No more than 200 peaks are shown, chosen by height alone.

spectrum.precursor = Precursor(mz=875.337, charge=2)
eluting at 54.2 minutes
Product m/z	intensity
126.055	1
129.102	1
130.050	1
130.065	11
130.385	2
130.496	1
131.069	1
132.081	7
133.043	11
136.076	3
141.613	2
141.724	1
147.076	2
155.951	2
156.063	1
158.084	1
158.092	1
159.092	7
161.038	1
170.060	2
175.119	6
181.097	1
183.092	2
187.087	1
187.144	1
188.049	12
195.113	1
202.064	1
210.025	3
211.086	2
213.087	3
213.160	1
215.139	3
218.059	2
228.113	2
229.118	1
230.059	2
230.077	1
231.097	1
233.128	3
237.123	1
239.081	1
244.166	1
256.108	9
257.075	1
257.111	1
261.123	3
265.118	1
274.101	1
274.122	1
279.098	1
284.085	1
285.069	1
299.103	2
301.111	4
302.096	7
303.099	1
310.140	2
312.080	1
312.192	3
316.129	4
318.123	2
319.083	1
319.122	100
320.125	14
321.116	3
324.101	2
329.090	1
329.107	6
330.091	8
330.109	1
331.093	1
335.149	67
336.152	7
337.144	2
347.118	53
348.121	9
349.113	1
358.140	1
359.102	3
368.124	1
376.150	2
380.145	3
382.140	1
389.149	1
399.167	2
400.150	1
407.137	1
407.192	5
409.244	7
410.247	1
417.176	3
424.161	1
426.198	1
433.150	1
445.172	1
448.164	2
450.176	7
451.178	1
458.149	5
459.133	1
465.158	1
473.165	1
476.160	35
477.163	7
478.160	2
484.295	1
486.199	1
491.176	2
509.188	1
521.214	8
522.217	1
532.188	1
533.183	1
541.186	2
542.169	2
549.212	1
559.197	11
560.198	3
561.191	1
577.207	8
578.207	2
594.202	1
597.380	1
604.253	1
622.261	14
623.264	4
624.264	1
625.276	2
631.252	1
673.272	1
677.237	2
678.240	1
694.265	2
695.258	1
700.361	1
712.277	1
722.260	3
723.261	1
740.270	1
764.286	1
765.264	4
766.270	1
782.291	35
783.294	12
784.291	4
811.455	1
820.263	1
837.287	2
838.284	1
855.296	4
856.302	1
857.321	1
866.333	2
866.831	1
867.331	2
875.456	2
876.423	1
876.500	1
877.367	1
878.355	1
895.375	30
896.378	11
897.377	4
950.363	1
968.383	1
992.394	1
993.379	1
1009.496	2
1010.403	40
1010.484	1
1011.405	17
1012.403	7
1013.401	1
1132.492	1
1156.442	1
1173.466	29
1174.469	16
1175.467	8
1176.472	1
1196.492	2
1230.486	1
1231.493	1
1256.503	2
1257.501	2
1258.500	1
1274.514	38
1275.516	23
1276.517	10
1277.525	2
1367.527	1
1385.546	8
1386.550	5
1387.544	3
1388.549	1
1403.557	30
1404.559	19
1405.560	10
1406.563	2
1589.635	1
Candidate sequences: {"C[+57.0215]WETYDIC[+57.0215]TADC[+57.0215]R": "almost certain"}
Modifications: carbamidomethylation on C1, carbamidomethylation on C8 and carbamidomethylation on C12 | Molecular formula: C71H104N20O26S3 | Theoretical neutral mass: 1748.6593 Da | Explained intensity: 80% | Protein: Uncharacterized protein (PLOB_00023468, A0ABN8NSU5) | Taxon: Porites lobata | Measured neutral mass: 1748.659 Da | Residues whose order the peaks leave open: none
Assignments:
- y1, 175.119
- y2, 335.149
- y3, 450.176
- y4, 521.214
- y5, 622.261
- y6, 782.291
- y7, 895.375
- y8, 1010.403
- y9, 1173.466
- y10, 1274.514
- y11, 1403.557
- y12, 1589.635
- b2, 347.118
- b3, 476.160
- b4, 577.207
- b5, 740.270
- b6, 855.296
- b7, 968.383
- y1-NH3, 158.092
- y2-NH3, 318.123
- y3-NH3, 433.150
- y5-H2O, 604.253
- y6-H2O, 764.286
- y6-NH3, 765.264
- y7-H2O, 877.367
- y7-NH3, 878.355
- y8-H2O, 992.394
- y8-NH3, 993.379
- y9-NH3, 1156.442
- y10-H2O, 1256.503
- y11-H2O, 1385.546
- b2-H2O, 329.107
- b3-H2O, 458.149
- b4-H2O, 559.197
- b5-H2O, 722.260
- b6-H2O, 837.287
- b7-H2O, 950.363
- a1, 133.043
- a2, 319.122
- a3, 448.164
- a4, 549.212
- a5, 712.277
- p-H2O²⁺, 866.333
- internal-ET-H2O, 213.087
- internal-DI, 229.118
- internal-ET, 231.097
- internal-TY-CO, 237.123
- internal-TY, 265.118
- internal-IC[+57.0215], 274.122
- internal-YD, 279.098
- internal-WE, 316.129
- internal-TYD, 380.145
- internal-DIC[+57.0215], 389.149
- internal-WET-H2O, 399.167
- internal-WET, 417.176
- internal-ETYD, 509.188
- imm Y, 136.076
- imm W, 159.092
- a2 isotope, 320.125
- b2-H2O isotope, 330.109
- y2 isotope, 336.152
- b2 isotope, 348.121
- y3 isotope, 451.178
- b3 isotope, 477.163
- y4 isotope, 522.217
- b4-H2O isotope, 560.198
- b4 isotope, 578.207
- y5 isotope, 623.264
- y5 2nd isotope, 624.264
- b5-H2O isotope, 723.261
- y6-NH3 isotope, 766.270
- y6 isotope, 783.294
- y6 2nd isotope, 784.291
- b6-H2O isotope, 838.284
- b6 isotope, 856.302
- p-H2O²⁺ isotope, 866.831
- p-H2O²⁺ 2nd isotope, 867.331
- y7 isotope, 896.378
- y7 2nd isotope, 897.377
- y8 isotope, 1011.405
- y8 2nd isotope, 1012.403
- y8 3rd isotope, 1013.401
- y9 isotope, 1174.469
- y9 2nd isotope, 1175.467
- y9 3rd isotope, 1176.472
- y10-H2O isotope, 1257.501
- y10-H2O 2nd isotope, 1258.500
- y10 isotope, 1275.516
- y10 2nd isotope, 1276.517
- y10 3rd isotope, 1277.525
- y11-H2O isotope, 1386.550
- y11-H2O 2nd isotope, 1387.544
- y11-H2O 3rd isotope, 1388.549
- y11 isotope, 1404.559
- y11 2nd isotope, 1405.560
- y11 3rd isotope, 1406.563

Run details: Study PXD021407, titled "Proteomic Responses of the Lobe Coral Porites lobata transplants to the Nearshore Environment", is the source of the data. Organism of origin: Porites lobata. Experimental condition: material: coral fragment; extract: host S9 post-mitochondrial protein fraction, tryptic digest. The digesting enzyme was trypsin. Acquisition details: instrument Q Exactive, fragmentation HCD.